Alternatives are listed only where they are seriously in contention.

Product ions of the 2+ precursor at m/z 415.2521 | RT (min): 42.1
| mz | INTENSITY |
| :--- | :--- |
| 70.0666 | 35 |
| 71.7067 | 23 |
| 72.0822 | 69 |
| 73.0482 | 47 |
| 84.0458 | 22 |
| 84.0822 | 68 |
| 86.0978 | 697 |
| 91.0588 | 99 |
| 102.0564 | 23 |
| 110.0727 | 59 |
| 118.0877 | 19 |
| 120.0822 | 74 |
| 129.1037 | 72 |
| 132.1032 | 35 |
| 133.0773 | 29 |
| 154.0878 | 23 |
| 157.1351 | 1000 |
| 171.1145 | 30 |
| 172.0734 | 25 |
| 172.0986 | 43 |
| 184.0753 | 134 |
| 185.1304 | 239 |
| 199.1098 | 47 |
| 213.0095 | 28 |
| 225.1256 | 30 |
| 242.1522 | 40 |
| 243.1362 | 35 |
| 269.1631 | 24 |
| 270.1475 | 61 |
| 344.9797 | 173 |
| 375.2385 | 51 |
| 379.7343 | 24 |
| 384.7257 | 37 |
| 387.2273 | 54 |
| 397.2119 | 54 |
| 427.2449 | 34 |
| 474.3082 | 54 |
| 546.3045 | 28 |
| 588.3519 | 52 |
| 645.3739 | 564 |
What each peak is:
118.0877,y1
375.2385,y3
474.3082,y4
588.3519,y5
645.3739,y6
379.7343,y7²⁺
185.1304,b2
242.1522,b3
157.1351,a2
171.1145,int LG
172.0734,int GN
427.2449,int GNVR
72.0822,immonium V
86.0978,immonium L/I
Call: ALGNVRTV
Probability correct: 99%
Alternatives: none found
Mods: none; Explained intensity: 68%; Bonds covered: 6 of 7; Source protein: Mitochondrial potassium channel ATP-binding subunit (ABCB8, Q9NUT2); Position in protein: 337-344; Precursor neutral mass: 828.490 Da

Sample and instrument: The sample was obtained from Homo sapiens. The analysis was done without digesting the sample with a protease. Acquisition details: instrument Q Exactive HF, fragmentation HCD.